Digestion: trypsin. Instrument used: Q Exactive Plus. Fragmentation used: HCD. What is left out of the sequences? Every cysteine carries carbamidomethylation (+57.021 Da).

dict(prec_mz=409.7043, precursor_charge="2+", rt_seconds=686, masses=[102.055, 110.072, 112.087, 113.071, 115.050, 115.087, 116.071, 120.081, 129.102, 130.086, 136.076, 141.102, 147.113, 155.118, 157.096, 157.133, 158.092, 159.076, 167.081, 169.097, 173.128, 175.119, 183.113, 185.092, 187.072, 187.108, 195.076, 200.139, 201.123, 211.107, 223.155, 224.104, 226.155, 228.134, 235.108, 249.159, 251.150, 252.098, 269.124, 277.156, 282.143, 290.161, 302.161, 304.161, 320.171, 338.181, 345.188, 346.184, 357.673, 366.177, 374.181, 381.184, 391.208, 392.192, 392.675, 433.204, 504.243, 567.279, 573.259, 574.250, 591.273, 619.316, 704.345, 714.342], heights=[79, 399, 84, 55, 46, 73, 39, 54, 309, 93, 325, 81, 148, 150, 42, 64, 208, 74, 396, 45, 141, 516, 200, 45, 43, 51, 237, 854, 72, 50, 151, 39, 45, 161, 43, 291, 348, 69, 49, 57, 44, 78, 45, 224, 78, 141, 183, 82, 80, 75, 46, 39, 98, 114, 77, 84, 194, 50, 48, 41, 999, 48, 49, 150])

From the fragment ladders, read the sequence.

The neutral mass of the precursor (m/z 409.7043, 2+) is 817.394 Da.

y series, read from the C-terminus, starting from water plus a proton (19.018):
y1 175.119: +156.101 = R
y2 304.161: +129.042 = E
y3 433.204: +129.043 = E
y4 504.243: +71.039 = A
y5 591.273: +87.030 = S
Intact peptide (MH+) less the final y ion: 227.13 = a gap consistent with A + R, or L/I + N, or Q + V

These singly charged ions give only part of the sequence: [227.13 Da]SAEER.

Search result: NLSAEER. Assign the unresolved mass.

The gap of 227.13 is NL, calculated 227.127.
Whole peptide: calculated 817.393 Da, measured 817.394.

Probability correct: 0.99
Fragment ions:
175.12  y1
304.16  y2
433.20  y3
504.24  y4
591.27  y5
228.13  b2
158.09  y1-NH3
573.26  y5-H2O
574.25  y5-NH3
211.11  b2-NH3
200.14  a2
102.06  imm(E)
112.09  imm(R-NH3)